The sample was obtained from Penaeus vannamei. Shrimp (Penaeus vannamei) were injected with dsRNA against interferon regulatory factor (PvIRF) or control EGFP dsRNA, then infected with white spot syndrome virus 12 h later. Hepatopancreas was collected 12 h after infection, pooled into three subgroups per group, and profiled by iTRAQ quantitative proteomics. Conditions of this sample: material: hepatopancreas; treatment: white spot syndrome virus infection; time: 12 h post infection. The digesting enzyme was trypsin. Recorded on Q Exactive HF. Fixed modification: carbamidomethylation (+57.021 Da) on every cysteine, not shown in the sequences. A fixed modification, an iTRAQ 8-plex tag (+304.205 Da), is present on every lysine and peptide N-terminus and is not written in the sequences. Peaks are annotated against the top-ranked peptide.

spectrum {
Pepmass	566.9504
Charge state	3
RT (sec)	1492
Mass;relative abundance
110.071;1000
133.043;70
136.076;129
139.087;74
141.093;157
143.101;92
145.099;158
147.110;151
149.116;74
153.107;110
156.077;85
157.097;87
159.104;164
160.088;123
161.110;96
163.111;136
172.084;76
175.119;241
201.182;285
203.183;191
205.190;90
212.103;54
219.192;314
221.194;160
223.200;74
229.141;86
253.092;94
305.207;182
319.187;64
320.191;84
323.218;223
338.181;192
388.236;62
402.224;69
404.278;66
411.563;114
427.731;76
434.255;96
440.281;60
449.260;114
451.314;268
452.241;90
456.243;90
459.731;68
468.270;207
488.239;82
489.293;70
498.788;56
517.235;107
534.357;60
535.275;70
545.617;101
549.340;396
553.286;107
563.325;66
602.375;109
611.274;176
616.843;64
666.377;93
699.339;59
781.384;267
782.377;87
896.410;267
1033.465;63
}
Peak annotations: 110.071: H immonium, 136.076: Y immonium, 175.119: y1, 338.181: y2, 402.224: b4++, 452.241: b1, 459.731: b5++, 488.239: b6++, 489.293: b2-CH4SO, 517.235: y9++, 535.275: b2-H2O, 545.617: p-CH4SO+++, 553.286: b2, 602.375: b3-CH4SO, 611.274: y5, 666.377: b3, 781.384: y7, 896.410: y8, 1033.465: y9
Suggested sequence: M(ox)TIHDGISGEYR
Reliability: confident, 99%
Mods: oxidation on M1
Formula: C65[13C]7H115N20[15N]O24S
Error: -3.3 ppm
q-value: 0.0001
Species: Penaeus vannamei
Observed mass: 1697.829 Da